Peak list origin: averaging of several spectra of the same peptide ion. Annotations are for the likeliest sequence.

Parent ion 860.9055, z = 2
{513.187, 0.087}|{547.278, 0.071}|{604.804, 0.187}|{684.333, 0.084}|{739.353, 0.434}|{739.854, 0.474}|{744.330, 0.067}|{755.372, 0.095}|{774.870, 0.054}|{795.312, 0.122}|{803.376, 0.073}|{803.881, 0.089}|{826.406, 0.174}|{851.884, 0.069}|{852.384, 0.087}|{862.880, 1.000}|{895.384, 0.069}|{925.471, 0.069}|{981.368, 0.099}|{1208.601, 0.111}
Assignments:
mz,ion
547.28,y5+
684.33,y6+ +H
755.37,y7+ +A
826.41,y8+ +A
925.47,y9+ +V
1208.60,y11+ +PW
604.80,y11++
739.35,y14++ +PGD
774.87,y15++ +A
803.38,y16++ +G
513.19,b6+
895.38,b9+ +PWV
851.88,precursor-H2O++
852.38,precursor-NH3++
739.85,y14++ M+1
803.88,y16++ M+1
Assignment: DGAPGDPWVAAHGDLSR
Confidence: almost certain
Could also be: nothing close
Chemical formula: C74H109N23O25 | Monoisotopic mass: 1719.7965 Da | Cleavages seen: 9 of 16

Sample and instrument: Species sampled: Zea mays. How were the ions fragmented? By CID.